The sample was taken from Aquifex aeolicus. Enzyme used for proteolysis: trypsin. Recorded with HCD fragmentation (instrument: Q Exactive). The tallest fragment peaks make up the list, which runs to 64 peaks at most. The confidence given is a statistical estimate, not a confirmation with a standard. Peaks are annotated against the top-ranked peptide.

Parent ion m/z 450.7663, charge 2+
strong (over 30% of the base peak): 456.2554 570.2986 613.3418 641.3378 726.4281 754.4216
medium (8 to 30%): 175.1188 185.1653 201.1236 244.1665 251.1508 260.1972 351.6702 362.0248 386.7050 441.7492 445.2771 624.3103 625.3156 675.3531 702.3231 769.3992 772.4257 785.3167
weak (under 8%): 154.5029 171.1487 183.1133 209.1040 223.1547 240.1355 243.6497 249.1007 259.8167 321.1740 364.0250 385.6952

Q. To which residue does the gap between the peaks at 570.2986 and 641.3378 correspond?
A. The observed gap, 71.0392, agrees with the residue mass of alanine (A), 71.0371.

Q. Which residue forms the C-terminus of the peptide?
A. K (lysine).

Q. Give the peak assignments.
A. 260.1972: y(2)+, 445.2771: y(4)+, 456.2554: b(4)+, 570.2986: b(5)+, 641.3378: b(6)+, 321.1740: b(6)++, 754.4216: b(7)+, 624.3103: b(6)-NH3+, 613.3418: a(6)+, 726.4281: a(7)+

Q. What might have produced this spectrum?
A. RAIDNALK (0.95)

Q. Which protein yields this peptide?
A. Small ribosomal subunit protein uS3 (rpsC, O66437), residues 137 to 144.

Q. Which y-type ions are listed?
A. y2 and y4.

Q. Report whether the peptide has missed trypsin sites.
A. The number of missed sites is 1: after R1.